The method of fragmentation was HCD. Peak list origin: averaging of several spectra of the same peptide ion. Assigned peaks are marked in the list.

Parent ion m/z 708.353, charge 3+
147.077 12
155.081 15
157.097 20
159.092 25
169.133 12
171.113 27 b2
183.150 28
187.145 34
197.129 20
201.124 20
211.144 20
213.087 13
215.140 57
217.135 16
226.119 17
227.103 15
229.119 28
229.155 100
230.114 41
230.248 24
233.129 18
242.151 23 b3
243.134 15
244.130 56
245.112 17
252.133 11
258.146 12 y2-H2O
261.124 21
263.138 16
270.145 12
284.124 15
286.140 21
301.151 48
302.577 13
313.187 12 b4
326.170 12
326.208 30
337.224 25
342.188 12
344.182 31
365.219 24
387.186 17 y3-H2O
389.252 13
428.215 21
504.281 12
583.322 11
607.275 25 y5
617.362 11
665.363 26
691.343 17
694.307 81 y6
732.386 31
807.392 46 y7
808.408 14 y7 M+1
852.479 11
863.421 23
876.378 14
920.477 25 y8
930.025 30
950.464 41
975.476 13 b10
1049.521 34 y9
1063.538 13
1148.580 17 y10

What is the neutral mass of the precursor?
Neutral mass = 3 × (m/z − 1.00728) = 2122.037 Da.

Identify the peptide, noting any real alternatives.
AVAAMSVMDVVELISAMEEK - 0.99